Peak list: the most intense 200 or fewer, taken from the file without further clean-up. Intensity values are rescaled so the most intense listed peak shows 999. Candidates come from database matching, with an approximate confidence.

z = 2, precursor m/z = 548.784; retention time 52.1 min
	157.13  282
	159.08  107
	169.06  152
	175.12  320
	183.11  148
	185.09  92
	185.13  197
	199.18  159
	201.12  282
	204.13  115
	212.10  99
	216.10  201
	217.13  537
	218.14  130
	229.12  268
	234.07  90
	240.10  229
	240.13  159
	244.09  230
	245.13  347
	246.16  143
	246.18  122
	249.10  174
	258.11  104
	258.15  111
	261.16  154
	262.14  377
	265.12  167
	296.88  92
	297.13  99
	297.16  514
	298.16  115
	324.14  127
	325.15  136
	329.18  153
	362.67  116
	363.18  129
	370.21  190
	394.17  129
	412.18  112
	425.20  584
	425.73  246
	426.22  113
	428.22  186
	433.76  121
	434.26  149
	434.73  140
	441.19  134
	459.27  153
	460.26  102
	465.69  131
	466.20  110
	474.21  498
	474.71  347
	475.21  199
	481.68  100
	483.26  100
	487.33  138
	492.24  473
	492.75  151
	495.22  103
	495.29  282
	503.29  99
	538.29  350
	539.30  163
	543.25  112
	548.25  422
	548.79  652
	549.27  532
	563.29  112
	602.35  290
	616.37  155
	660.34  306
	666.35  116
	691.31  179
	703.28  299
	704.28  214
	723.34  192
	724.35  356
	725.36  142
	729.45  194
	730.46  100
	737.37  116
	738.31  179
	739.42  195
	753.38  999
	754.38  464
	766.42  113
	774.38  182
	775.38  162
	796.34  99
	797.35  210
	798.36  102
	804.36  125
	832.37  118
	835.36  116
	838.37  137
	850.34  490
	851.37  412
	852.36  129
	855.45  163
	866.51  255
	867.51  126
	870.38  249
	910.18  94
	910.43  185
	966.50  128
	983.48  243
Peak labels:
y2 +VK 246.18
y4 +LQ 487.33
y5 +D 602.35
y6 +H 739.42
y6++ 370.21
y7++ +E 434.73
y8 +D 983.48
y8++ 492.24
b2 +ID 229.12
b4 +EH 495.22
b6 +DL 723.34
y7-H2O++ 425.73
y7-NH3++ 426.22
a2 201.12
p++ 548.79
y8++ iso1 492.75
Peptide candidates:
1) IDEHDLQVK	confident
Mods: none
Monoisotopic mass: 1095.5560 Da
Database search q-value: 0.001

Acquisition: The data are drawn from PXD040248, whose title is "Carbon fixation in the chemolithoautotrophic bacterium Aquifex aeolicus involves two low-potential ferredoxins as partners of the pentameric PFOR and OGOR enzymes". This sample is of Aquifex aeolicus origin. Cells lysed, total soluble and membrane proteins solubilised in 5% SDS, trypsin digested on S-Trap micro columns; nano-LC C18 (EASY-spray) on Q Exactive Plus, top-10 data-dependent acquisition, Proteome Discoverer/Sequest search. Experimental condition: strain: VF5; material: cells; medium: SME mineral medium with thiosulfate under H2/CO2; time: late exponential phase; extract: total protein extract (5% SDS), S-Trap digestion. The peptides result from digestion with trypsin. Fragmentation technique: HCD.